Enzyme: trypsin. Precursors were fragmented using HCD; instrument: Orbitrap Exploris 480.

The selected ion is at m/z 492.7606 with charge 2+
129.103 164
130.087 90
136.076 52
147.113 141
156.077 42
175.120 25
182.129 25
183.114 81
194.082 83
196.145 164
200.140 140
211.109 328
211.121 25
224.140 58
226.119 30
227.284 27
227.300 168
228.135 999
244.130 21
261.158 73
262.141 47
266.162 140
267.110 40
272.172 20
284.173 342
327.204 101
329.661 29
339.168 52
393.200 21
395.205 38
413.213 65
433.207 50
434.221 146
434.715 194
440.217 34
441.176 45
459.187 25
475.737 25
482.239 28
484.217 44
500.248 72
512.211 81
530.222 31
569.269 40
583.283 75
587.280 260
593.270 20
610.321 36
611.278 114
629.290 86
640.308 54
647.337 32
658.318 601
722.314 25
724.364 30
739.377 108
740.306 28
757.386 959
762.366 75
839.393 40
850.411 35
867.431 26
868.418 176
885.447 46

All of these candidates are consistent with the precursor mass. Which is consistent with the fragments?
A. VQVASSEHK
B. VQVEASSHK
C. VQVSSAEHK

Option A: VQVASSEHK. Per candidate, the matched b and y ions number 11 for A, 8 for B and 9 for C.

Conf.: secure
Fragment matches:
129.103 y1-H2O
130.087 y1-NH3
147.113 y1
200.140 a2
211.109 b2-NH3
228.135 b2
266.162 y2-H2O
267.110 internal EH
284.173 y2
327.204 b3
329.661 y6²⁺
395.205 y3-H2O
413.213 y3
434.221 y8-H2O²⁺
434.715 y8-NH3²⁺
441.176 internal SSEH
482.239 y4-H2O
500.248 y4
569.269 y5-H2O
587.280 y5
640.308 y6-H2O
658.318 y6
739.377 y7-H2O
757.386 y7
867.431 y8-H2O
868.418 y8-NH3
885.447 y8